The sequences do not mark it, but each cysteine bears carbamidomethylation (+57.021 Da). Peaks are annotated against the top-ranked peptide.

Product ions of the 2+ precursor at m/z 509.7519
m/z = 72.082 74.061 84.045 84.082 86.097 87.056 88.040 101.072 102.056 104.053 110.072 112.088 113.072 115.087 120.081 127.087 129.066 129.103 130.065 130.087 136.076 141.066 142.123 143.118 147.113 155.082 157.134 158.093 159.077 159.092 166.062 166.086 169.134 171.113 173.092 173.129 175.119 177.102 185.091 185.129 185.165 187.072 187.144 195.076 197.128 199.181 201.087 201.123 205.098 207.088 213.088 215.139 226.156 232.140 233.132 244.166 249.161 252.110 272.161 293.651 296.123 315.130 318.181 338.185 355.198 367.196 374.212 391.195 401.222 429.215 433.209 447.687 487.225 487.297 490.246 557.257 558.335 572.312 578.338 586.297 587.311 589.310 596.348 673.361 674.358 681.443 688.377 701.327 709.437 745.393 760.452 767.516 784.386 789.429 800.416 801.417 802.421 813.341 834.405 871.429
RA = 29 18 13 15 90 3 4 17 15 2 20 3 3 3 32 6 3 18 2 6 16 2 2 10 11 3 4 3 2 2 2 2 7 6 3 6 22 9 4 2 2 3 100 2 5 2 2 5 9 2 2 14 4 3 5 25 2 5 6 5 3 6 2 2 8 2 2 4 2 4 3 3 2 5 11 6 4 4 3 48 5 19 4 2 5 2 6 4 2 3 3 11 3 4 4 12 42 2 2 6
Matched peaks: 175.119 y1, 232.140 y2, 586.297 y5, 293.651 y5(2+), 701.327 y6, 871.429 y8, 205.098 b2, 318.181 b3, 433.209 b4, 158.093 y1-17, 177.102 a2, 315.130 internal QEG, 84.045 immonium E-18, 86.097 immonium L/I, 88.040 immonium D, 101.072 immonium Q, 102.056 immonium E, 112.088 immonium R-17, 120.081 immonium F
Sequence: FGLDPQEGR 99%
Modifications: none; Chemical formula: C44H67N13O15; Calculated monoisotopic mass: 1017.4880 Da; Mass error: +1.3 ppm; Share of listed intensity explained: 33%; Bond coverage: 6 of 8; Order taken from the database: P5-E7

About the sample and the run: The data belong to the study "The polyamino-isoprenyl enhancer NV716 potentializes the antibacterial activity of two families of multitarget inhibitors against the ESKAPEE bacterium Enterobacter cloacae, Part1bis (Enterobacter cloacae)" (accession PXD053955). The sample was obtained from Enterobacter cloacae. Sample details: strain: ATCC 23355; material: cell lysate; extract: streptavidin enrichment of click-labelled proteins. Proteins were proteolysed with trypsin. For these measurements the instrument was Q Exactive Plus. Where isotope peaks gave a fragment's charge, it was converted to its singly charged m/z.